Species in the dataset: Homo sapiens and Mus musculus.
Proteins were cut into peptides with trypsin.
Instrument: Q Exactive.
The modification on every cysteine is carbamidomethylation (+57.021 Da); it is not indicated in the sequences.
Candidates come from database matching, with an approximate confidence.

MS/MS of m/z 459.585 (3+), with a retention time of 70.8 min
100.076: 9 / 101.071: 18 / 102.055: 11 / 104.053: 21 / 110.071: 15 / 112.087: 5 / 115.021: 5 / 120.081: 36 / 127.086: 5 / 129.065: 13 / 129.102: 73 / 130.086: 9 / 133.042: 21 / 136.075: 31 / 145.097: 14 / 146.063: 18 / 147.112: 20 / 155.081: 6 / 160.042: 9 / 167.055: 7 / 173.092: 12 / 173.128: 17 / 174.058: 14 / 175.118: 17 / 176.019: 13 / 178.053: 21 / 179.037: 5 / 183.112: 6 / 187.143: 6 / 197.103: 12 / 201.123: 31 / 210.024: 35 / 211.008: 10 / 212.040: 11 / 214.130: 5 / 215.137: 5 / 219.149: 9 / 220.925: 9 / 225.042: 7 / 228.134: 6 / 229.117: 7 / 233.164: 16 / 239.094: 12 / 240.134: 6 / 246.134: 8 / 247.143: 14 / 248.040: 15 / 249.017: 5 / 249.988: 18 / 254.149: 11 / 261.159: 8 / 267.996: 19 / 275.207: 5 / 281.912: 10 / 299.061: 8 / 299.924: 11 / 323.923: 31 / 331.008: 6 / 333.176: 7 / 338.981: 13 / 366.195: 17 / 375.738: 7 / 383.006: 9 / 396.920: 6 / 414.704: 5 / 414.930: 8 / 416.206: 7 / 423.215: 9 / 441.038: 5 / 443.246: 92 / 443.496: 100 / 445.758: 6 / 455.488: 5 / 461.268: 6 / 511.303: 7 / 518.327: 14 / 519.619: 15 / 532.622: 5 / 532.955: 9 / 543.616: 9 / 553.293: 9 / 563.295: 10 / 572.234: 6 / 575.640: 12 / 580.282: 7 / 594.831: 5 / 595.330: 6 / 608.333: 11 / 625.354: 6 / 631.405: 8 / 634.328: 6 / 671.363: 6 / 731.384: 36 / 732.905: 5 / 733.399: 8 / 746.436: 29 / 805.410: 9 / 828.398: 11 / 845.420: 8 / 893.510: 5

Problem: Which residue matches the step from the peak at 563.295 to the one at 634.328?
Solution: The two peaks differ by 71.033; this matches alanine (A), residue mass 71.037.

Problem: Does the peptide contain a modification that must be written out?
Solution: No, there is none to report.

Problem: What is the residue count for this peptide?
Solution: It has 13 residues.

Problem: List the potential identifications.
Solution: ATVFLNPAACKGK (prob. 99%)

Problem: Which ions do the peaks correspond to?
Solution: imm(F) at 120.081 | y1-H2O at 129.102 | y1-NH3 at 130.086 | imm(C(cam)) at 133.042 | a2 at 145.097 | y1 at 147.112 | b2-H2O at 155.081 | b2 at 173.092 | b3-H2O at 254.149 | y7 2+ at 366.195 | y8-NH3 2+ at 414.704 | y8 2+ at 423.215 | y10 2+ at 553.293 | y5 at 563.295 | y6 at 634.328 | y7 at 731.384 | y8-NH3 at 828.398 | y8 at 845.420

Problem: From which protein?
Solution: Acylglycerol kinase, mitochondrial (AGK, Q53H12, Homo sapiens), residues 63 to 75; it is shared, with other genes numbering 1.